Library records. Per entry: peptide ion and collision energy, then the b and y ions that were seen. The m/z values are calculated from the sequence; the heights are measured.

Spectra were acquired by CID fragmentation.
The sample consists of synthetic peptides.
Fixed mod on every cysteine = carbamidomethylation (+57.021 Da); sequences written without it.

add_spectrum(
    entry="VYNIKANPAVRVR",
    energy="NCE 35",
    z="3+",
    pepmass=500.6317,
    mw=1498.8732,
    mz=[619.38, 441.77, 562.36, 505.81, 700.91, 377.18, 406.25, 263.14, 349.23, 175.12, 486.27, 490.27, 663.39, 697.45, 430.29, 529.36, 600.39, 613.85, 274.19, 345.20, 450.75, 402.22, 618.36, 689.40, 803.44],
    intensity=[100, 55, 35, 28, 23, 18, 10, 9, 5, 4, 4, 4, 4, 4, 3, 3, 3, 3, 2, 2, 2, 1, 1, 1, 1],
    assignment=["y11^2", "y8^2", "y10^2", "y9^2", "y12^2", "b3", "y7^2", "b2", "y6^2", "y1", "b9^2", "b4", "b12^2", "y6", "y3", "y4", "y5", "b11^2", "y2", "b6^2", "b8^2", "b7^2", "b5", "b6", "b7"]
)

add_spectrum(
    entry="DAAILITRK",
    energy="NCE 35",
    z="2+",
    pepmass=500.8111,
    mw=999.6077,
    mz=[630.43, 258.11, 517.35, 407.78, 371.19, 372.26, 404.26, 443.30, 743.51, 187.07, 484.28, 854.51, 814.55, 259.18, 597.36, 303.21, 315.72],
    intensity=[100, 50, 49, 31, 28, 23, 21, 21, 21, 18, 18, 10, 6, 5, 4, 3, 3],
    assignment=["y5", "b3", "y4", "y7^2", "b4", "y6^2", "y3", "y8^2", "y6", "b2", "b5", "b8", "y7", "y4^2", "b6", "y2", "y5^2"]
)

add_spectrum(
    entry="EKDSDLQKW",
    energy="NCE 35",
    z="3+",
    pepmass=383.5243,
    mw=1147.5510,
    mz=[461.25, 288.12, 333.19, 205.10, 231.13, 510.26, 574.33, 345.18, 460.20, 472.74, 575.23, 129.58, 344.66, 373.17],
    intensity=[100, 35, 29, 15, 15, 15, 12, 9, 9, 9, 9, 6, 6, 3],
    assignment=["y3", "b5^2", "y2", "y1", "y3^2", "y8^2", "y4", "y5^2", "b4", "b8^2", "b5", "b2^2", "b6^2", "b3"]
)

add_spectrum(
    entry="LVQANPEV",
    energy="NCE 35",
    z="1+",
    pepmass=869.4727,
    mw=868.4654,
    mz=[526.30, 344.18, 752.39, 458.22, 657.32, 341.22, 412.26, 623.35, 529.26],
    intensity=[100, 20, 20, 15, 14, 12, 8, 7, 4],
    assignment=["b5", "y3", "b7", "y4", "y6", "b3", "b4", "b6", "y5"]
)

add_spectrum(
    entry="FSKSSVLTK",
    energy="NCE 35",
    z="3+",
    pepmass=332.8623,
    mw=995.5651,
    mz=[361.24, 425.74, 318.67, 248.16, 181.13, 381.74, 636.34, 230.66, 537.27, 147.11, 460.31, 235.11, 269.14, 375.21, 363.20, 634.38, 225.62],
    intensity=[100, 56, 28, 18, 16, 14, 10, 8, 8, 7, 6, 5, 5, 5, 3, 3, 1],
    assignment=["y3", "b8^2", "b6^2", "y2", "y3^2", "y7^2", "b6", "y4^2", "b5", "y1", "y4", "b2", "b5^2", "b7^2", "b3", "y6", "b4^2"]
)

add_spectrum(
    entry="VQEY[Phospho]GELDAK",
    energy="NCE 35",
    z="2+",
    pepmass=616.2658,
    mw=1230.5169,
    mz=[1004.40, 875.35, 566.73, 228.13, 1014.38, 632.33, 600.21, 218.15, 446.26, 333.18, 357.18, 502.70, 899.35, 786.27, 1085.42, 575.30],
    intensity=[100, 38, 36, 26, 26, 18, 14, 13, 13, 11, 10, 8, 7, 6, 6, 4],
    assignment=["y8", "y7", "y9^2", "b2", "b8", "y6", "b4", "y2", "y4", "y3", "b3", "y8^2", "b7", "b6", "b9", "y5"]
)

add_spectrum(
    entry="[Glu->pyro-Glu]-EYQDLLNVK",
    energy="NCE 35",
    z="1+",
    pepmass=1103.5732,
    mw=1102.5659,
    mz=[518.19, 631.27, 586.39, 473.31, 403.16, 744.36, 957.47, 360.22, 701.42, 858.40],
    intensity=[100, 51, 21, 19, 18, 16, 15, 9, 3, 2],
    assignment=["b4", "b5", "y5", "y4", "b3", "b6", "b8", "y3", "y6", "b7"]
)